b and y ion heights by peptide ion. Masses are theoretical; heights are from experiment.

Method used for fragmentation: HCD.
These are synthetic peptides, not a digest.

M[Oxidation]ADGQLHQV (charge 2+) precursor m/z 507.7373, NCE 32
> (867.4319, 39) [y8]
> (796.3948, 90) [y7]
> (769.3298, 11) [b7]
> (681.3679, 66) [y6]
> (632.2708, 23) [b6]
> (624.3464, 6) [y5]
> (519.1868, 8) [b5]
> (496.2878, 36) [y4]
> (449.1978, 7) [b8++]
> (391.1282, 6) [b4]
> (385.1685, 8) [b7++]
> (383.2037, 100) [y3]
> (334.1067, 22) [b3]
> (246.1448, 35) [y2]
> (219.0798, 66) [b2]
> (118.0863, 5) [y1]

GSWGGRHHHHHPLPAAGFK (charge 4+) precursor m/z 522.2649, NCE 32
> (1149.5198, 2) [b10]
> (1012.4609, 2) [b9]
> (896.9356, 2) [b17++]
> (875.4019, 4) [b8]
> (800.4665, 18) [y8]
> (748.8614, 11) [b13++]
> (738.3430, 6) [b7]
> (703.4138, 2) [y7]
> (647.9996, 13) [y17+++]
> (643.7930, 56) [b11++]
> (601.2841, 2) [b6]
> (590.3297, 100) [y6]
> (585.9732, 23) [y16+++]
> (575.2635, 24) [b10++]
> (506.7341, 2) [b9++]
> (499.5767, 7) [b13+++]
> (493.2769, 20) [y5]
> (469.2664, 5) [y9++]
> (461.8820, 8) [b12+++]
> (450.2389, 1) [y12+++]
> (438.2046, 2) [b8++]
> (429.5311, 12) [b11+++]
> (422.2398, 12) [y4]
> (400.7369, 8) [y8++]
> (351.2027, 7) [y3]
> (295.6685, 28) [y6++]
> (294.1812, 4) [y2]
> (147.1128, 15) [y1]
> (145.0608, 6) [b2]

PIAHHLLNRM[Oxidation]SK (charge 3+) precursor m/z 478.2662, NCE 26
> (1014.5513, 3) [y8]
> (877.4924, 6) [y7]
> (764.4083, 14) [y6]
> (669.3831, 8) [b6]
> (668.3693, 42) [y11++]
> (651.3243, 6) [y5]
> (611.8273, 100) [y10++]
> (576.3088, 19) [y9++]
> (556.2991, 8) [b5]
> (507.7793, 19) [y8++]
> (439.2498, 8) [y7++]
> (419.2401, 6) [b4]
> (335.1952, 8) [b6++]
> (282.1812, 6) [b3]
> (278.6532, 11) [b5++]
> (211.1441, 14) [b2]
> (147.1128, 3) [y1]

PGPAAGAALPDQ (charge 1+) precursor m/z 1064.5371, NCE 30
> (967.4843, 1) [y11]
> (918.4680, 10) [b11]
> (910.4629, 5) [y10]
> (803.4410, 2) [b10]
> (706.3882, 94) [b9]
> (671.3359, 2) [y7]
> (593.3042, 100) [b8]
> (522.2671, 45) [b7]
> (472.2402, 9) [y4]
> (451.2299, 20) [b6]
> (394.2085, 43) [b5]
> (359.1561, 34) [y3]
> (323.1714, 35) [b4]
> (262.1034, 1) [y2]
> (252.1343, 5) [b3]
> (155.0815, 5) [b2]
> (147.0764, 3) [y1]

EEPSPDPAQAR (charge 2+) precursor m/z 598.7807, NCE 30
> (938.4690, 44) [y9]
> (841.4163, 20) [y8]
> (754.3842, 93) [y7]
> (657.3315, 9) [y6]
> (542.3045, 100) [y5]
> (469.7382, 83) [y9++]
> (445.2518, 2) [y4]
> (443.1772, 2) [b4]
> (421.2118, 16) [y8++]
> (377.6957, 91) [y7++]
> (374.2146, 3) [y3]
> (271.6559, 7) [y5++]
> (259.0925, 16) [b2]
> (246.1561, 3) [y2]
> (175.1190, 3) [y1]

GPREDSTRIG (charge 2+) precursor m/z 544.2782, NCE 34
> (777.3737, 40) [y7]
> (648.3311, 20) [y6]
> (555.2521, 60) [b5]
> (533.3042, 60) [y5]
> (515.7675, 20) [y9++]
> (450.2201, 100) [b8++]

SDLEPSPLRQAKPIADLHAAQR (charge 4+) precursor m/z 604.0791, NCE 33
> (1091.5956, 11) [y10]
> (994.5428, 5) [y9]
> (985.0582, 5) [y18++]
> (936.5317, 3) [y17++]
> (893.0157, 7) [y16++]
> (881.4588, 17) [y8]
> (859.9572, 5) [b16++]
> (810.4217, 10) [y7]
> (737.7501, 6) [y20+++]
> (700.0554, 16) [y19+++]
> (695.3947, 11) [y6]
> (657.0412, 100) [y18+++]
> (624.6902, 6) [y17+++]
> (595.6796, 11) [y16+++]
> (582.3107, 17) [y5]
> (546.3015, 27) [y10++]
> (445.2518, 18) [y4]
> (445.1929, 5) [b4]
> (441.2330, 5) [y8++]
> (407.2350, 5) [y11+++]
> (374.2146, 4) [y3]
> (348.2010, 14) [y6++]
> (316.1503, 19) [b3]
> (291.6590, 10) [y5++]
> (203.0663, 14) [b2]
> (175.1190, 10) [y1]

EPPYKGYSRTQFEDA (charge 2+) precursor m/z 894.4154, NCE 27
> (1561.7281, 9) [y13]
> (1464.6754, 3) [y12]
> (1301.6121, 7) [y11]
> (1173.5171, 32) [y10]
> (1116.4956, 4) [y9]
> (953.4323, 5) [y8]
> (866.4003, 2) [y7]
> (849.8915, 11) [b14++]
> (835.3985, 1) [b7]
> (829.8941, 100) [y14++]
> (792.3781, 5) [b13++]
> (781.3677, 25) [y13++]
> (732.8413, 2) [y12++]
> (727.8568, 4) [b12++]
> (654.3226, 3) [b11++]
> (651.3097, 6) [y11++]
> (487.2187, 1) [b4]
> (481.1929, 2) [y4]
> (227.1026, 5) [b2]